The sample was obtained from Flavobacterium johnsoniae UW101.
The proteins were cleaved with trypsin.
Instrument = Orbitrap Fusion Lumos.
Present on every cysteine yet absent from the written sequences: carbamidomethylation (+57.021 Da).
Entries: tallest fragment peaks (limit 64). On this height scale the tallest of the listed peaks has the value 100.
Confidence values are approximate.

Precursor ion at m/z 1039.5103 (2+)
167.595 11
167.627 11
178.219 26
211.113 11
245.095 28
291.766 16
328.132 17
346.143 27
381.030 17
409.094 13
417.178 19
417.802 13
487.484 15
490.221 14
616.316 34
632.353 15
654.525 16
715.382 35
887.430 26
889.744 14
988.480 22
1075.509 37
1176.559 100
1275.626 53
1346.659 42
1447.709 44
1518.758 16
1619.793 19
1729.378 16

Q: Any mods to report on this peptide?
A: Yes, as follows: oxidation on M4.

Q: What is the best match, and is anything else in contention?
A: ITPM(ox)TATAVTSTGDVGAAQNR - 0.99

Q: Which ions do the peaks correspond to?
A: y12+ at 1176.559, y13+ at 1275.626, y15+ at 1447.709, y14+ at 1346.659, y11+ at 1075.509, y7+ at 715.382, y6+ at 616.316, int PM(ox) at 245.095, int TPM(ox) at 346.143, y9+ at 887.430, y10+ at 988.480, int PM(ox)TA at 417.178, y17+ at 1619.793, int TPM(ox)-H2O at 328.132, y16+ at 1518.758

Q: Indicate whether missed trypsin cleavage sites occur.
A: None present.